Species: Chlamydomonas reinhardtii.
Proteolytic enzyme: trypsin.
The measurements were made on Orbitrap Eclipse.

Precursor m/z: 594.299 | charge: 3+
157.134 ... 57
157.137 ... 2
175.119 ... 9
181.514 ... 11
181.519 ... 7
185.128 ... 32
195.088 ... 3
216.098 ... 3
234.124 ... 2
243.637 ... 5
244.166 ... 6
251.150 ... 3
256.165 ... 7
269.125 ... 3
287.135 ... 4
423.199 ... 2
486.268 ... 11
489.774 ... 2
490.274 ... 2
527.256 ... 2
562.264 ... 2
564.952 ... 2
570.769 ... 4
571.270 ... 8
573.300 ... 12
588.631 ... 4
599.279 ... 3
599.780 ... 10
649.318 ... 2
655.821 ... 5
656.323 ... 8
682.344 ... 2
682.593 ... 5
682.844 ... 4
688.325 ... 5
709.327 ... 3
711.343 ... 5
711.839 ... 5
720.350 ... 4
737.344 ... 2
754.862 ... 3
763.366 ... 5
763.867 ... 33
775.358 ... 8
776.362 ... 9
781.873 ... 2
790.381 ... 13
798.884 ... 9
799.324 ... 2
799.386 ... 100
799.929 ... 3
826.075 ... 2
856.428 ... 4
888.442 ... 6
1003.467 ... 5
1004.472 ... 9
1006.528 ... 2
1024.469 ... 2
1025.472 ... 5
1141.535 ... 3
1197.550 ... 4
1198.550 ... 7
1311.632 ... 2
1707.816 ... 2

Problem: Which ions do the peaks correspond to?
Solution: {"y1 +R": 175.119, "y4 +PVD": 486.268, "y4++": 243.637, "y5 +S": 573.300, "y6 +D": 688.325, "y7 +S": 775.358, "y8 +L": 888.442, "y9 +D": 1003.467, "y10++ +H": 570.769, "y11 +G": 1197.550, "y11++": 599.279, "y12++ +L": 655.821, "y14++ +SQ": 763.366, "y15++ +A": 798.884, "b2 +AL": 185.128, "b3 +A": 256.165, "b10": 1006.528, "y13-NH3++": 711.343, "a2": 157.134, "int. GH": 195.088, "int. SQ": 216.098, "int. ASQ-H2O": 269.125, "int. ASQ": 287.135, "int. LGHD": 423.199, "y13-NH3++ M+1": 711.839}

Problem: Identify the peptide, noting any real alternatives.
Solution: ALASQLGHDLSDSPVDR
Confidence: 99%

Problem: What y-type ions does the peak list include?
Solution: y1, y4, y5, y6, y7, y8, y9, y10, y11, y12, y14 and y15.

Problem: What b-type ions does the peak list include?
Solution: b2, b3 and b10.

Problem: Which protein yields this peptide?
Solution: Uncharacterized protein (CHLRE_09g387912v5, A0A2K3DDV8), residues 412 to 428.

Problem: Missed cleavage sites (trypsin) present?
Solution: Missed sites: 0.